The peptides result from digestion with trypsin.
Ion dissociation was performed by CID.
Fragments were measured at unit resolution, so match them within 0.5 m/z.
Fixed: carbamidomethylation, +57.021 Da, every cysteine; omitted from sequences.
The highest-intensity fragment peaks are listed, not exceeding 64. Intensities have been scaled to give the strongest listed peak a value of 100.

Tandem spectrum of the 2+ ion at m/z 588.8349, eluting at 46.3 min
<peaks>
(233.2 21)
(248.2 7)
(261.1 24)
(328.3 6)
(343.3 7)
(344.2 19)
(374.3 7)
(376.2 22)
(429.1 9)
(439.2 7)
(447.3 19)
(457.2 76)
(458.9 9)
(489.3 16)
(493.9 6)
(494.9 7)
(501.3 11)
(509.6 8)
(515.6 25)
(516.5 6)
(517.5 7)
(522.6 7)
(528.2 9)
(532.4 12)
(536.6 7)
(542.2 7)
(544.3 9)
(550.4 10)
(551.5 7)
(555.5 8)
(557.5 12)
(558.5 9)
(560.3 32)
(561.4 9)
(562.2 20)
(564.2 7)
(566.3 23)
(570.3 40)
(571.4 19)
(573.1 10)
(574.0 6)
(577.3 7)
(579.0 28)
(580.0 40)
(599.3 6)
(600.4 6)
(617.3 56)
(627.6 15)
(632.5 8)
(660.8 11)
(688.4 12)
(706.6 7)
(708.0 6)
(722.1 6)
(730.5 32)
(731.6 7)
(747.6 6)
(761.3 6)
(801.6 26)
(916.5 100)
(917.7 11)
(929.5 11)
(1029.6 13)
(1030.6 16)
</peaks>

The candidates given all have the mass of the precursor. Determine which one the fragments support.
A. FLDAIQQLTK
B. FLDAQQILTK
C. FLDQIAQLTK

A (FLDAIQQLTK). Per candidate, the matched b and y ions number 16 for A, 12 for B and 14 for C.

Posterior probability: 99%
Matched peaks: [(233.2, "a(2)"), (248.2, "y(2)"), (261.1, "b(2)"), (343.3, "y(3)-H2O"), (344.2, "y(3)-NH3"), (376.2, "b(3)"), (447.3, "b(4)"), (458.9, "y(8)++"), (489.3, "y(4)"), (515.6, "y(9)++"), (532.4, "a(5)"), (560.3, "b(5)"), (561.4, "b(5) M+1"), (580.0, "parent-H2O++"), (599.3, "y(5)-H2O"), (617.3, "y(5)"), (688.4, "b(6)"), (730.5, "y(6)"), (731.6, "y(6) M+1"), (801.6, "y(7)"), (916.5, "y(8)"), (917.7, "y(8) M+1"), (929.5, "b(8)"), (1029.6, "y(9)"), (1030.6, "b(9)")]